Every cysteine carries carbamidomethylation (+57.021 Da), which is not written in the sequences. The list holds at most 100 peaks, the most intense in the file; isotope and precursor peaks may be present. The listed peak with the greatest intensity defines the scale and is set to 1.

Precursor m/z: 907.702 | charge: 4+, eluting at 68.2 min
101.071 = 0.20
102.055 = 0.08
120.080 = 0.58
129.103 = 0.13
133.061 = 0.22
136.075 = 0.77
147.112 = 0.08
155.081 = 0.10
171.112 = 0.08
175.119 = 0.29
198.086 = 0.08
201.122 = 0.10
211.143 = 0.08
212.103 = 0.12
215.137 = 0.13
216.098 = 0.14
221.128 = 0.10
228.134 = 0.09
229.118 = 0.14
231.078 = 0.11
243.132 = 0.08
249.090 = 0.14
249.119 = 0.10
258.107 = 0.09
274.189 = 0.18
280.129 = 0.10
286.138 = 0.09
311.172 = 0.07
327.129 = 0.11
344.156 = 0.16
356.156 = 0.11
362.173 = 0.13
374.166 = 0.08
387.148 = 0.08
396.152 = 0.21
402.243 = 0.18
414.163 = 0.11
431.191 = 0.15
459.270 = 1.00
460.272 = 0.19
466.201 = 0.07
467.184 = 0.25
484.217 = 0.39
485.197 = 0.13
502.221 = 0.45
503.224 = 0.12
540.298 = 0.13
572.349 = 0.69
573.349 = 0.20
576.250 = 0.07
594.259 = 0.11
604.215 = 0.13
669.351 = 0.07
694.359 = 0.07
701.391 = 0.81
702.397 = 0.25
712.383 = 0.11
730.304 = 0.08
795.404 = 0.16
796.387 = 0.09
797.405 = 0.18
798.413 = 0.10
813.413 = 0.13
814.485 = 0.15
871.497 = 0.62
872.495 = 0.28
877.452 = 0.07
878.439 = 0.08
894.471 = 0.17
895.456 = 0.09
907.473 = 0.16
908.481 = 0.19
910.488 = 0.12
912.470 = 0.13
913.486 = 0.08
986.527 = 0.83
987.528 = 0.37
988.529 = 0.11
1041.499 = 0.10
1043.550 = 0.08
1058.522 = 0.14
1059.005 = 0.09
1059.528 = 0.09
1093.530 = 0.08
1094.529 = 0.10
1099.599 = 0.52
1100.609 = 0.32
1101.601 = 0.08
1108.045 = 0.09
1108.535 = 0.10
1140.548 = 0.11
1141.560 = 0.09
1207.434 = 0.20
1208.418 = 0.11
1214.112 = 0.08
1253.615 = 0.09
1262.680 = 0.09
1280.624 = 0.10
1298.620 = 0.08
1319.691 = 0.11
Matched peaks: 175.119 -> y1, 274.189 -> y2, 402.243 -> y3, 459.270 -> y4, 572.349 -> y5, 701.391 -> y6, 814.485 -> y7, 871.497 -> y8, 986.527 -> y9, 1099.599 -> y10, 1262.680 -> y11, 1319.691 -> y12, 216.098 -> b2, 344.156 -> b3, 431.191 -> b4, 502.221 -> b5, 813.413 -> b8, 912.470 -> b9, 1298.620 -> b12, 198.086 -> b2-H2O, 327.129 -> b3-NH3, 414.163 -> b4-NH3, 484.217 -> b5-H2O, 485.197 -> b5-NH3, 694.359 -> b7-H2O, 795.404 -> b8-H2O, 796.387 -> b8-NH3, 894.471 -> b9-H2O, 895.456 -> b9-NH3, 1280.624 -> b12-H2O, 101.071 -> a1, 171.112 -> int. GL, 201.122 -> int. TV, 211.143 -> int. PL, 215.137 -> int. LT, 228.134 -> int. QV, 229.118 -> int. VE, 231.078 -> int. M[Oxidation]T-H2O, 243.132 -> int. LE, 249.090 -> int. M[Oxidation]T, 258.107 -> int. EQ, 286.138 -> int. LDG, 362.173 -> int. IM[Oxidation]T, 374.166 -> int. SQSA, 387.148 -> int. EEQ, 102.055 -> imm. E, 136.075 -> imm. Y, 460.272 -> y4 isotope, 503.224 -> b5 isotope, 573.349 -> y5 isotope, 702.397 -> y6 isotope, 872.495 -> y8 isotope, 987.528 -> y9 isotope, 988.529 -> y9 2nd isotope, 1100.609 -> y10 isotope
Interpretation: QSQSAPLTVEEQIM[Oxidation]TIYTGTNGYLDGLEIGQVR (confidence 99%)
Bonds covered: 19 of 32
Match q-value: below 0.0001
From protein: ATP synthase subunit alpha, chloroplastic (atpA, P56757)
Organism: Arabidopsis thaliana
Neutral mass: 3626.779 Da
Order not shown by the fragments: Q1-S2, P6-T8, E10-Q12, I13-N21

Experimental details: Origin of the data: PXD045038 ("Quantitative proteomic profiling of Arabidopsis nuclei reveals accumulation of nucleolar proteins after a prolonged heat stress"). The sample analysed here came from Arabidopsis thaliana. The study asks how heat stress changes the nuclear proteome of Arabidopsis seedlings. Nuclei were isolated from 15-day-old Col-0 seedlings at 22 °C, after 37 °C for 4 h or 24 h, and after 24 h recovery at 22 °C, with three biological replicates each, and analysed by label-free quantification. Conditions of this sample: strain: Col-0; material: seedling nuclei; time: 15-day-old seedlings; medium: MS medium with 1% sucrose; extract: nuclear protein extract. Protease for the digest: trypsin. Measurements were performed with Q Exactive Plus as the instrument.